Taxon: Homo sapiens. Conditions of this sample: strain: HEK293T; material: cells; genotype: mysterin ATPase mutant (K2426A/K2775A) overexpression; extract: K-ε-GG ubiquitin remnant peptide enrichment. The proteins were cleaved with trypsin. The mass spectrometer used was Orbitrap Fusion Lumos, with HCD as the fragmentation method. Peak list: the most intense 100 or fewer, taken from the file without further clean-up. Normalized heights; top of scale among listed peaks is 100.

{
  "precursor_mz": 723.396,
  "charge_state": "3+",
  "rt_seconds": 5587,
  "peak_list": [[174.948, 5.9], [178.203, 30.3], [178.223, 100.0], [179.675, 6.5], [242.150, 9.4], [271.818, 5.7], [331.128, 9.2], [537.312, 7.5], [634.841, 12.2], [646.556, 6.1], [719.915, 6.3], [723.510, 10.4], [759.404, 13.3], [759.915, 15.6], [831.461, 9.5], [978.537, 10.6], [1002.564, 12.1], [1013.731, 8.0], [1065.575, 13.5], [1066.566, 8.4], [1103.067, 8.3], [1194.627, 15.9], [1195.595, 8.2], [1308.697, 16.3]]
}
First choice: (pyro)-QLLQANPILESFGNAK(gg)TVK (prob. 0.85)
Protein's organism: Homo sapiens
Measured neutral mass: 2167.166 Da
Fragment assignments: 1194.627 y10; 1065.575 y9; 978.537 y8; 831.461 y7; 537.312 b5